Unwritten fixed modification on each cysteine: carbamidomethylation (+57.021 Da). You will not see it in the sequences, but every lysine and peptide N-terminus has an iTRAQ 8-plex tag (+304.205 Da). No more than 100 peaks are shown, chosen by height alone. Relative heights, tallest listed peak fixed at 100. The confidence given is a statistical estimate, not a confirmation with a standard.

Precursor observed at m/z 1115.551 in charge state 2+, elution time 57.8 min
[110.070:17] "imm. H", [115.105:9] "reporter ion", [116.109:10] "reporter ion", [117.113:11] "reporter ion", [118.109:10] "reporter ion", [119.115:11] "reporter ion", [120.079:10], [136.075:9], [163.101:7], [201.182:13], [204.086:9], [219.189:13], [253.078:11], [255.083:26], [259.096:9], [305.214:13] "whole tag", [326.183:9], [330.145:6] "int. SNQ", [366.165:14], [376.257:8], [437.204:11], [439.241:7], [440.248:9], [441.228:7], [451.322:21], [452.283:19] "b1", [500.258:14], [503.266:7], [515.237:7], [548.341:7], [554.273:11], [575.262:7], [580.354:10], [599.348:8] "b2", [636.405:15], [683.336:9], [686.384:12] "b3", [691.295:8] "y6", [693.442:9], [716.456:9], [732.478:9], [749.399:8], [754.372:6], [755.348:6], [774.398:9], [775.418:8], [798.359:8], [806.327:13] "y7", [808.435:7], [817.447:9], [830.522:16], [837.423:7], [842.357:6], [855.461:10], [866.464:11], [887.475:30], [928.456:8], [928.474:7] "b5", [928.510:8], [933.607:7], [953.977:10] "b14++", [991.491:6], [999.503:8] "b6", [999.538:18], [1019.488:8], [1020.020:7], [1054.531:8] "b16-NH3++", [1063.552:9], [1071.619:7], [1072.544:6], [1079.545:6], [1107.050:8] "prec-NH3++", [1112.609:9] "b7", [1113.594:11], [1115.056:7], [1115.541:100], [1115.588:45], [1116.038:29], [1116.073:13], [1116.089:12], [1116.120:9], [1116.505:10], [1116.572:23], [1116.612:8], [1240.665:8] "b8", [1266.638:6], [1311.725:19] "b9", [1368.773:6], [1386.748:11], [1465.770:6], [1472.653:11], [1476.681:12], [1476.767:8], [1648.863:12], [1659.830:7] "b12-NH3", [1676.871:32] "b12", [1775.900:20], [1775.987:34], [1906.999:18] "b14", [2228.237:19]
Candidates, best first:
1. FFSNQALQAIDHVMMSS, probability 99%
Modifications: only the fixed ones
Molecular formula: C91[13C]7H152N25[15N]O29S2
Calculated monoisotopic mass: 2229.0865 Da
Intensity explained: 23%
Backbone bonds with an ion: 12 of 16
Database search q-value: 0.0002
Stretches of unproven order: N4-Q5, V13-M14, M15-S17

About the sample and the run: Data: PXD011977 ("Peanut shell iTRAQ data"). Source organism: Arachis hypogaea. Conditions of this sample: run type: fraction series; material: shell; extract: high-pH reversed-phase peptide fraction; itraq channels: mixed treatment conditions. Enzyme used for proteolysis: trypsin. Instrument: TripleTOF 5600.